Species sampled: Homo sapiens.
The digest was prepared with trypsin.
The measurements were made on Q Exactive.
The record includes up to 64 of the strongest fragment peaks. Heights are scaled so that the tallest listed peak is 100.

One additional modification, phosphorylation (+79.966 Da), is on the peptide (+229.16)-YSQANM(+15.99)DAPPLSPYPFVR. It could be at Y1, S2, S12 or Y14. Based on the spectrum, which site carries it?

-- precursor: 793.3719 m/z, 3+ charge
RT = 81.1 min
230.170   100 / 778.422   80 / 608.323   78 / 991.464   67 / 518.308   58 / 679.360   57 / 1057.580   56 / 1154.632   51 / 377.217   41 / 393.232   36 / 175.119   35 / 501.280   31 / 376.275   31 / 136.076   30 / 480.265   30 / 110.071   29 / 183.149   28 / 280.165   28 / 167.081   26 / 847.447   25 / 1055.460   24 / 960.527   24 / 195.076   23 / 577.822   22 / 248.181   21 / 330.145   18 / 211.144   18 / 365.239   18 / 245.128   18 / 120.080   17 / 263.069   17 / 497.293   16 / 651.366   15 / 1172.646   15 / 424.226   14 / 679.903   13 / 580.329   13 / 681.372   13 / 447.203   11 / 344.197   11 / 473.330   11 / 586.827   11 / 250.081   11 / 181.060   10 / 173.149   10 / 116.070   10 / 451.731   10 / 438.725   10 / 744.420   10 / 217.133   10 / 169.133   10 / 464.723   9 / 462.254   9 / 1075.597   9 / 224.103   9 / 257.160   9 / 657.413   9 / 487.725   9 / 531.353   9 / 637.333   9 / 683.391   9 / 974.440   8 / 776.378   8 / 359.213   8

On the basis of y5 at 681.372 and y6 at 778.422, the site that fits is S12, not Y14. For b2 at 480.265, b3 at 608.323 and b4 at 679.360, S12 gives a match and placement on S2 gives none. The fragment evidence, b1 at 393.232, b3 at 608.323 and b4 at 679.360, agrees with S12 but not with Y1. site: S12 | peptide: (+229.16)-YSQANM(+15.99)DAPPLS(+79.97)PYPFVR.

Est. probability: 0.99
Ion assignments: 120.08 imm F | 136.08 imm Y | 175.12 y1 | 183.15 internal PL-CO | 211.14 internal PL | 217.13 internal PF-CO | 230.17 intact tag | 245.13 internal PF | 257.16 y2-NH3 | 263.07 internal M(+15.99)D | 344.20 internal PFV | 365.24 a1 | 393.23 b1 | 424.23 y7-H3PO4++ | 462.25 b2-H2O | 480.27 b2 | 501.28 y4-NH3 | 518.31 y4 | 577.82 y10-H3PO4++ | 580.33 a3 | 608.32 b3 | 651.37 a4 | 679.36 b4 | 681.37 y5 | 776.38 b5-NH3 | 778.42 y6 | 847.45 y7-H3PO4 | 960.53 y8-H3PO4 | 991.46 b7-CH4SO | 1055.46 b7 | 1057.58 y9-H3PO4 | 1154.63 y10-H3PO4